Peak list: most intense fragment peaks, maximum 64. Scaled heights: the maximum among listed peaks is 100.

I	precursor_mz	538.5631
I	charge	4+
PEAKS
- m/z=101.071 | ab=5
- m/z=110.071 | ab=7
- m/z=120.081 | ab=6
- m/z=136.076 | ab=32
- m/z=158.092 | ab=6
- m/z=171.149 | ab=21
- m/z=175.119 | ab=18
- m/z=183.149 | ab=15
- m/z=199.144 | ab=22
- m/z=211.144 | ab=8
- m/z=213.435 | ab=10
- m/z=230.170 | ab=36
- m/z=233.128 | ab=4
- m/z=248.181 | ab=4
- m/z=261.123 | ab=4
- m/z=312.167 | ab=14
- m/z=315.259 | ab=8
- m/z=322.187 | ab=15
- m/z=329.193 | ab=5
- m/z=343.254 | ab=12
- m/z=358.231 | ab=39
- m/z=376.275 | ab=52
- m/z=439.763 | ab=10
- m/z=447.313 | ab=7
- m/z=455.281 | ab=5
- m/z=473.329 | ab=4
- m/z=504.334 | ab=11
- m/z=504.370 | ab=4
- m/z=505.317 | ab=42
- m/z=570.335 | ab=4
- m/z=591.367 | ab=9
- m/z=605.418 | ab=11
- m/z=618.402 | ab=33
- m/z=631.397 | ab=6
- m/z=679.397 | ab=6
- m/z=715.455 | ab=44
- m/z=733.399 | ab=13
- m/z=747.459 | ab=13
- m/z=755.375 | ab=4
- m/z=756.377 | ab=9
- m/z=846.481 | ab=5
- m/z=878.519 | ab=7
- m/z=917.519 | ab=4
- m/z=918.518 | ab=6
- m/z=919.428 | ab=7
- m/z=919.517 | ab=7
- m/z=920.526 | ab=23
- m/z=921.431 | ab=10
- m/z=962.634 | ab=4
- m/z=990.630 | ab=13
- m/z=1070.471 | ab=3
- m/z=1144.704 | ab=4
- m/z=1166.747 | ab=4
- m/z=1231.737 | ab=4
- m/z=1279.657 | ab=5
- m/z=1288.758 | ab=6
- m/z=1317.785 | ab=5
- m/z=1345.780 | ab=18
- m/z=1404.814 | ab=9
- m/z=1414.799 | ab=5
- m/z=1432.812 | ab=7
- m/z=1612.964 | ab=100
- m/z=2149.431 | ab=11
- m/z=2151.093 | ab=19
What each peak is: 101.071 is imm. Q, 230.170 is intact tag, 315.259 is a1, 343.254 is b1, 376.275 is y1, 447.313 is y2, 504.334 is y3, 591.367 is y4, 962.634 is a7, 990.630 is b7, 1144.704 is b9, 1231.737 is b10, 1288.758 is b11, 1317.785 is a12, 1345.780 is b12, 1404.814 is a13, 1414.799 is b13-H2O, 1432.812 is b13
Proposed sequence: [+229.1629]-LPSRPPLPGSGGSQSGAK[+229.1629]
Assignment confidence: 0.99
Modifications: a TMT 6/10/11-plex tag on the N-terminus and a TMT 6/10/11-plex tag on K18; Elemental formula: C88[13C]8H161N25[15N]2O28; Theoretical neutral mass: 2150.2213 Da; Error: +0.9 ppm; Matched intensity: 25%; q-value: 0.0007; Stretches of unproven order: P2-L7, P8-G9

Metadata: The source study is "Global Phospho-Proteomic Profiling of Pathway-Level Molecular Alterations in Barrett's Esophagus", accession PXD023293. Organism of origin: Homo sapiens. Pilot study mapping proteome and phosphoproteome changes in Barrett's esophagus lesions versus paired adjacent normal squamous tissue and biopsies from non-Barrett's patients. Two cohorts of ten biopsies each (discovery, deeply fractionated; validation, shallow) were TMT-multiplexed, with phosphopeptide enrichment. Digestion of the proteins employed trypsin. The instrument used was Q Exactive HF-X. The software merged each recognised isotope cluster into one peak at charge 1.